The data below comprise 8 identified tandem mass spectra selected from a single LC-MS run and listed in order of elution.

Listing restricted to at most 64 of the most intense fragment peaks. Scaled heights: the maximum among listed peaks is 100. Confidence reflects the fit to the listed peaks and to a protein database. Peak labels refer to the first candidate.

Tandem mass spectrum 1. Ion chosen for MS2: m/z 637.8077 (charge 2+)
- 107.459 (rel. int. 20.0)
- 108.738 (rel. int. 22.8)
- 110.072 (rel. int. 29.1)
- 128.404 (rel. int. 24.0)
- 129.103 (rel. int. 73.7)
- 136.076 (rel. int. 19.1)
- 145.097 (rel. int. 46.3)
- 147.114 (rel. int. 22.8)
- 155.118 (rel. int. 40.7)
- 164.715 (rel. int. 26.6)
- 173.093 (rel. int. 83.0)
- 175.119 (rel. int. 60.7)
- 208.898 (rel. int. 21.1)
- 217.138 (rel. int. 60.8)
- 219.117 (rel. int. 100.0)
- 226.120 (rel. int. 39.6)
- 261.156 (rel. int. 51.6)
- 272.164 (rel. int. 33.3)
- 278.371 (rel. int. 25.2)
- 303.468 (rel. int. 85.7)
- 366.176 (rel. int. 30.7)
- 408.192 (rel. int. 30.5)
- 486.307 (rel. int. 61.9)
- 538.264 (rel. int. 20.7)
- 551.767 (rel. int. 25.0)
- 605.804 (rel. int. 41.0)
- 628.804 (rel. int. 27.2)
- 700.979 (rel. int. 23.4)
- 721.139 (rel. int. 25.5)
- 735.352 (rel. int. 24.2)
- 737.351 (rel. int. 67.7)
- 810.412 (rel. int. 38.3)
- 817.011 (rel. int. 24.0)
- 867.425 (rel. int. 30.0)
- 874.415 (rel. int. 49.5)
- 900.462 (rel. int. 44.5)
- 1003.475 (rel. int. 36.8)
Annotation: 110.072 [imm. H]; 129.103 [y1-H2O+]; 145.097 [a2+]; 147.114 [y1+]; 173.093 [b2+]; 261.156 [y2+]; 272.164 [b3+]; 366.176 [int VEH]; 408.192 [y3+]; 538.264 [b5+]; 551.767 [y9++]; 628.804 [precursor-H2O++]; 737.351 [y6+]; 810.412 [y7-CH4SO+]; 867.425 [b8+]; 874.415 [y7+]
Peptide matches:
1) TAVEHTIDM[+15.9949]NK (firm)
Theoretical neutral mass: 1273.5973 Da | Cleavages seen: 7 of 10 | Observed mass: 1273.601 Da

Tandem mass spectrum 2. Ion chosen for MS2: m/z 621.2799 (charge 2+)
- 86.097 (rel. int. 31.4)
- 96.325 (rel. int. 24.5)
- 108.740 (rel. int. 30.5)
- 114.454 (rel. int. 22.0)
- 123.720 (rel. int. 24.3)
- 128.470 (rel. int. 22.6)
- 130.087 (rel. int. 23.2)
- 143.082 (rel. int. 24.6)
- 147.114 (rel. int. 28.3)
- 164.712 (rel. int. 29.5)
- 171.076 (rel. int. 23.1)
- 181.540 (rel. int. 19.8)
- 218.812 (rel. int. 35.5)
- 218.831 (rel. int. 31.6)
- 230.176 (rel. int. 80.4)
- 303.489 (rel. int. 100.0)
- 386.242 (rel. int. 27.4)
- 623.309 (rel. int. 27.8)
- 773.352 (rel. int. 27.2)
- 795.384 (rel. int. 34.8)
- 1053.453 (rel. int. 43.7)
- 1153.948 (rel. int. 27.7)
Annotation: 130.087 [y1-NH3+]; 147.114 [y1+]; 171.076 [b2-H2O+]; 623.309 [y5+]; 795.384 [y7+]; 1053.453 [y9+]
Peptide matches:
1) STEETAYESPK (good)
Theoretical neutral mass: 1240.5459 Da | Cleavages seen: 4 of 10 | Observed mass: 1240.545 Da

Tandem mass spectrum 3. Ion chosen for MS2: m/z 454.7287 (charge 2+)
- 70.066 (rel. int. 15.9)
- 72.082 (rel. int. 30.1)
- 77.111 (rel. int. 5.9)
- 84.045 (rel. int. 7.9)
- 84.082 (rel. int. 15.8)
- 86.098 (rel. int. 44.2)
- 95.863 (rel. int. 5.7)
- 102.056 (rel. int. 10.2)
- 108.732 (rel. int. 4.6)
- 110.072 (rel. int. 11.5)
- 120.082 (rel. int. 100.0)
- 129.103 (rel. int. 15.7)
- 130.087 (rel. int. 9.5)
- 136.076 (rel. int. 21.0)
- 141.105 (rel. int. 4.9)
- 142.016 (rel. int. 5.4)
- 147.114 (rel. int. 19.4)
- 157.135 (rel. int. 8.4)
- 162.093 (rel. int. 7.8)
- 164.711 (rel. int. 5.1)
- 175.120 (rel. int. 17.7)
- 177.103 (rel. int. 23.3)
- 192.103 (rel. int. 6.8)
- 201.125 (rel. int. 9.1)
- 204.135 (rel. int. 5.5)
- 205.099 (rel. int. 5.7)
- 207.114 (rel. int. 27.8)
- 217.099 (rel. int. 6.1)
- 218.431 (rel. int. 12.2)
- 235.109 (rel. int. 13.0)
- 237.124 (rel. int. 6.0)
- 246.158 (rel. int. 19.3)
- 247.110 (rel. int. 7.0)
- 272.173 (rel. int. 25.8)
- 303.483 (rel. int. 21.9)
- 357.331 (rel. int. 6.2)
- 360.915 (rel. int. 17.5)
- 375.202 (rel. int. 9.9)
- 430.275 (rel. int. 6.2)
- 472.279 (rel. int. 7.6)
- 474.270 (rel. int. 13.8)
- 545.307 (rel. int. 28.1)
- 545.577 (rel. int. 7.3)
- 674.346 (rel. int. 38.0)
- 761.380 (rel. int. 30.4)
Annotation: 72.082 [imm. V]; 84.045 [imm. E-H2O]; 102.056 [imm. E]; 120.082 [imm. F]; 175.120 [y1+]; 207.114 [a2+]; 217.099 [b2-H2O+]; 235.109 [b2+]; 246.158 [y2+]; 375.202 [y3+]; 474.270 [y4+]; 545.307 [y5+]; 674.346 [y6+]; 761.380 [y7+]
Peptide matches:
1) FSEAVEAR (firm)
Theoretical neutral mass: 907.4399 Da | Cleavages seen: 7 of 7 | Observed mass: 907.443 Da

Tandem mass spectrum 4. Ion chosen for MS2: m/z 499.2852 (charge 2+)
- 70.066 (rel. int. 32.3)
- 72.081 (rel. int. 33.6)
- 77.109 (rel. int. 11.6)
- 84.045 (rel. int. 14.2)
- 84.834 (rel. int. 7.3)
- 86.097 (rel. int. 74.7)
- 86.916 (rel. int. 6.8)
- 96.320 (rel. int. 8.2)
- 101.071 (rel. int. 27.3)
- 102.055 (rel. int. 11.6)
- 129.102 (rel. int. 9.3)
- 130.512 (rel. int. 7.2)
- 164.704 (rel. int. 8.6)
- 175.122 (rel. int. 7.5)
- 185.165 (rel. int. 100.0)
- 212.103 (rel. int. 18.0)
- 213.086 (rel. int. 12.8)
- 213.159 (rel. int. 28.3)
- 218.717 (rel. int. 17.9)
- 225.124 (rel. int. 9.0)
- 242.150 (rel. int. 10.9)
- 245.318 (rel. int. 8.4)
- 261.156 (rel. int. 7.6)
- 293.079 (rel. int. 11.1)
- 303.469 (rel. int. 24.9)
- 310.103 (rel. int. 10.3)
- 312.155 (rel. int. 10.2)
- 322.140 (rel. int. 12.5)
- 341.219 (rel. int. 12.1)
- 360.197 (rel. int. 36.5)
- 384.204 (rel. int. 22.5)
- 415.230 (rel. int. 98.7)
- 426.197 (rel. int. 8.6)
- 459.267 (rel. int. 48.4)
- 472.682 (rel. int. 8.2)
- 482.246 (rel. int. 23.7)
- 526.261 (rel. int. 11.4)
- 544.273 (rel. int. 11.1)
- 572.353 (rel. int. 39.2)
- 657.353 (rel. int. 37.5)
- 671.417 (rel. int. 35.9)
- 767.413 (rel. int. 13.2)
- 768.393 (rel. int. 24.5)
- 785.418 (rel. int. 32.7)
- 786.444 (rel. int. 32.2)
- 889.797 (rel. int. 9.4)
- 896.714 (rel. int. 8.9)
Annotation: 70.066 [imm. P]; 72.081 [imm. V]; 84.045 [imm. E-H2O]; 86.097 [imm. L/I]; 101.071 [imm. Q]; 102.055 [imm. E]; 129.102 [y1-H2O+]; 185.165 [a2+]; 213.159 [b2+]; 242.150 [int IQ]; 261.156 [y2+]; 341.219 [b3+]; 384.204 [y7-H2O++]; 415.230 [y4+]; 526.261 [y5-H2O+]; 544.273 [y5+]; 657.353 [y6+]; 767.413 [y7-H2O+]; 768.393 [y7-NH3+]; 785.418 [y7+]
Peptide matches:
1) VIQLEPGNK (good)
Theoretical neutral mass: 996.5604 Da | Cleavages seen: 5 of 8 | Observed mass: 996.556 Da

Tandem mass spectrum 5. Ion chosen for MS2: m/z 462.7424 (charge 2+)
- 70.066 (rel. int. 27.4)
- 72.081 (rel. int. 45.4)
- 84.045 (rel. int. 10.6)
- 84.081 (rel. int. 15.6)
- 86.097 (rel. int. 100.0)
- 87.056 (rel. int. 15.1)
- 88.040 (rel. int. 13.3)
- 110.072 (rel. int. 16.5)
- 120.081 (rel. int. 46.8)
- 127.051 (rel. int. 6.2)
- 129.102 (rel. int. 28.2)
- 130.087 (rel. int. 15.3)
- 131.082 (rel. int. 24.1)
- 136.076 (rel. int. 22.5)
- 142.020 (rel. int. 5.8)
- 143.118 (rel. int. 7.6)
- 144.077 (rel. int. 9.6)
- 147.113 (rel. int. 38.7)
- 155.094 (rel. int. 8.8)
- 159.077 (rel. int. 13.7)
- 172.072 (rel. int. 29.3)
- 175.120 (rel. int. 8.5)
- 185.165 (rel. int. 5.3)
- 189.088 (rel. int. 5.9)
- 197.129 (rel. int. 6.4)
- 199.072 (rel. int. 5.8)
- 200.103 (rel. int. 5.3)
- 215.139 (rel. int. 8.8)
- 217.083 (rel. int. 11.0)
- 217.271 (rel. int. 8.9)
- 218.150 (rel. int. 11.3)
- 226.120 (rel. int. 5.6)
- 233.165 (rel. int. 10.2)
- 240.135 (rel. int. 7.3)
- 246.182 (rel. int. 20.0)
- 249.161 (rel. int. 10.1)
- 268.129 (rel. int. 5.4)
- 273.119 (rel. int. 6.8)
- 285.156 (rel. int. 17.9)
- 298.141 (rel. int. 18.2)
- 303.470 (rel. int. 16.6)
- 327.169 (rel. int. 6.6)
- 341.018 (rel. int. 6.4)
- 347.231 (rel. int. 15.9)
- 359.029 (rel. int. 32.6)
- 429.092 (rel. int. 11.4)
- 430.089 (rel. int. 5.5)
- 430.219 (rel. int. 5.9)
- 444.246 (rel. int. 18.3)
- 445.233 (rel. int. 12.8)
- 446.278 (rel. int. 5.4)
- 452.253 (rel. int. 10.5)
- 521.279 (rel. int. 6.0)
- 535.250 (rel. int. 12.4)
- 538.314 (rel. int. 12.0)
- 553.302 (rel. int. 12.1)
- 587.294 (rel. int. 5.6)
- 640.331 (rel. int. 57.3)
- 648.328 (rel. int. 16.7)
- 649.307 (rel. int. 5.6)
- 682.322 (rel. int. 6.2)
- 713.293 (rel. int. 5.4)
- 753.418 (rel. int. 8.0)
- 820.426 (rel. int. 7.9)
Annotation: 84.081 [imm. K-NH3]; 86.097 [imm. L/I]; 87.056 [a1+]; 120.081 [imm. F]; 129.102 [y1-H2O+]; 130.087 [y1-NH3+]; 144.077 [a2+]; 147.113 [y1+]; 172.072 [b2+]; 218.150 [y2+]; 268.129 [b3-NH3+]; 285.156 [b3+]; 452.253 [y4+]; 553.302 [y5+]; 640.331 [y6+]; 753.418 [y7+]
Peptide matches:
1) NGLSTSFAK (firm)
Theoretical neutral mass: 923.4712 Da | Cleavages seen: 6 of 8 | Observed mass: 923.470 Da

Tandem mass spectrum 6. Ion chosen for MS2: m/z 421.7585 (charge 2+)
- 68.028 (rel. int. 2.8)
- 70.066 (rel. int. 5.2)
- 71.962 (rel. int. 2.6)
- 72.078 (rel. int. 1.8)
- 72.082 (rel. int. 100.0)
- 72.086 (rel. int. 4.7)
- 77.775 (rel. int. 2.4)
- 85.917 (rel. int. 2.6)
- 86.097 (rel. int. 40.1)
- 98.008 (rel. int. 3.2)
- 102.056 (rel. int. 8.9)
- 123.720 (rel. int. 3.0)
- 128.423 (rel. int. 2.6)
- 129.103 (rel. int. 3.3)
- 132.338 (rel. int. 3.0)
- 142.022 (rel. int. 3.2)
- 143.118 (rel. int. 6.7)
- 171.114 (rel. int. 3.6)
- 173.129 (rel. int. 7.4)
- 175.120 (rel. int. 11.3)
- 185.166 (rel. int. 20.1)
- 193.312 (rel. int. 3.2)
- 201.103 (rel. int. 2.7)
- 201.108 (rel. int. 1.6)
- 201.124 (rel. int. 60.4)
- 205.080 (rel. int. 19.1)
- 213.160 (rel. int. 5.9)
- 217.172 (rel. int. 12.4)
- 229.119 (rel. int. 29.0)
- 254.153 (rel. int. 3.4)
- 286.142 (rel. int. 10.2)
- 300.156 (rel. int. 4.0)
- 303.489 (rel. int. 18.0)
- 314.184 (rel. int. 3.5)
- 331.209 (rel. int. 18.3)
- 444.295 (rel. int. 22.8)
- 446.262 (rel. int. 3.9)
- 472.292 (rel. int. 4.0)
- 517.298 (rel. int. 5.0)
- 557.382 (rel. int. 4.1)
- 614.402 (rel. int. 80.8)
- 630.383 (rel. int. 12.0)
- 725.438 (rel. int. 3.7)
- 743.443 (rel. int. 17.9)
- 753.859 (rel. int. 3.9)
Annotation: 72.082 [imm. V]; 86.097 [imm. L/I]; 102.056 [imm. E]; 143.118 [int GL-CO]; 171.114 [int GL]; 175.120 [y1+]; 201.124 [a2+]; 229.119 [b2+]; 286.142 [b3+]; 300.156 [int EGL]; 314.184 [y3-NH3+]; 331.209 [y3+]; 444.295 [y4+]; 557.382 [y5+]; 614.402 [y6+]; 725.438 [y7-H2O+]; 743.443 [y7+]
Peptide matches:
1) VEGLLGVR (firm)
Theoretical neutral mass: 841.5022 Da | Cleavages seen: 6 of 7 | Observed mass: 841.502 Da

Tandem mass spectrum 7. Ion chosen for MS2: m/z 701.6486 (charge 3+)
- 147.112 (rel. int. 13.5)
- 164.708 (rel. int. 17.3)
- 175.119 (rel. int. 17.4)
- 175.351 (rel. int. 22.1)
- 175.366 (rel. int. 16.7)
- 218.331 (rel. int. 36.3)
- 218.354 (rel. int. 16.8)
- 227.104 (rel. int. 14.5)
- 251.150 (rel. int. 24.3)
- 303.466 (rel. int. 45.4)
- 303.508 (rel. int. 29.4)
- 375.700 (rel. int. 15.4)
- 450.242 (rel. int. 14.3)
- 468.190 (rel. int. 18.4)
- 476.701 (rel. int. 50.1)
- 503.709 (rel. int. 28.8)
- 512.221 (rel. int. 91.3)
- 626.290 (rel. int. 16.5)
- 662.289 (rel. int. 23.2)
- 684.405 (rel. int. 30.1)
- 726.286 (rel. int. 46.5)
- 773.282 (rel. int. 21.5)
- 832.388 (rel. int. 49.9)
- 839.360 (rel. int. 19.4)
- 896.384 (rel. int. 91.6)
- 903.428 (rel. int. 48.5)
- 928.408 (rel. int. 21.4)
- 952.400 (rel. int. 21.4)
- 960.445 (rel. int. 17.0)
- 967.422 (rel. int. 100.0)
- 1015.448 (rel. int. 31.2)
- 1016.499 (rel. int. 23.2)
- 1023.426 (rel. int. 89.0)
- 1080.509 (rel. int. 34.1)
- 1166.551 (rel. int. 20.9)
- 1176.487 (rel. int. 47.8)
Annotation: 147.112 [y1+]; 251.150 [b2+]; 450.242 [y4+]; 468.190 [b8-NH3++]; 476.701 [b8++]; 503.709 [b9-NH3++]; 512.221 [b4+]; 726.286 [y6+]; 832.388 [y8-CH4SO+]; 839.360 [y7+]; 896.384 [y8+]; 903.428 [y9-CH4SO+]; 952.400 [b8+]; 967.422 [y9+]; 1023.426 [b9+]; 1080.509 [y10+]
Peptide matches:
1) LHNM[+15.9949]PDNNALAGLC[+58.0055]DGM[+15.9949]VK (good)
Observed mass: 2101.924 Da

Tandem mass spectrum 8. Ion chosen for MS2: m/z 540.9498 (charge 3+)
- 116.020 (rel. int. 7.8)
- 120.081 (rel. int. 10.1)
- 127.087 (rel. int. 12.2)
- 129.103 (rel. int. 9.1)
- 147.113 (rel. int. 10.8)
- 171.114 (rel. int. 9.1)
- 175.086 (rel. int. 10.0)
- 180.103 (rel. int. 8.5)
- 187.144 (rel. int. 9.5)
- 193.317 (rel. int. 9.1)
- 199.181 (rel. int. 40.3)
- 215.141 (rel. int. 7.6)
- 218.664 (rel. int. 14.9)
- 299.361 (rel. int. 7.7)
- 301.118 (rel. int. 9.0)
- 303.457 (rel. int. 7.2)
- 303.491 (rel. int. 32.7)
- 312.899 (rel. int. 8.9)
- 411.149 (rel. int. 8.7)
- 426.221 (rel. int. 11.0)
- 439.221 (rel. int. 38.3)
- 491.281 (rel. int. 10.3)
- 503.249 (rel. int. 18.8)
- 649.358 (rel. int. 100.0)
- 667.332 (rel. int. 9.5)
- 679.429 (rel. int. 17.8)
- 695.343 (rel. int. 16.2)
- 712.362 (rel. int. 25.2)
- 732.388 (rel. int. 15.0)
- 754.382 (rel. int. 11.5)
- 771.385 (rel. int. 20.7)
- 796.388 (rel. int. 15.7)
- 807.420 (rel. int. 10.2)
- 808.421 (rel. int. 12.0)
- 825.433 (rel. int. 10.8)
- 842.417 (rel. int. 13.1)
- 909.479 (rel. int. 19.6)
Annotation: 129.103 [y1-H2O+]; 147.113 [y1+]; 171.114 [int LG]; 199.181 [a2+]; 439.221 [y3+]; 503.249 [int PIYE]; 649.358 [y5+]; 695.343 [b7-NH3+]; 712.362 [b7+]; 754.382 [y13++]; 796.388 [y6+]; 807.420 [b8-H2O+]; 808.421 [b8-NH3+]; 825.433 [b8+]; 909.479 [y7+]
Peptide matches:
1) ILGENGQLM[+15.9949]PIYEK (good)
Theoretical neutral mass: 1619.8229 Da | Cleavages seen: 6 of 13 | Observed mass: 1619.828 Da

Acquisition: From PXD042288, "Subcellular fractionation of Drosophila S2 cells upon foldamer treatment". Taxonomy: Drosophila melanogaster. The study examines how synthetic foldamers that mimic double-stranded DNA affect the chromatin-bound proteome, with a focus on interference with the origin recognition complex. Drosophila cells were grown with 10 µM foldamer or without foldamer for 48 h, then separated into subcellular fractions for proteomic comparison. Experimental condition: material: cultured cells; medium: Schneider's Drosophila medium; time: 48 h. The peptides result from digestion with trypsin. Acquisition details: instrument Q Exactive HF, fragmentation HCD.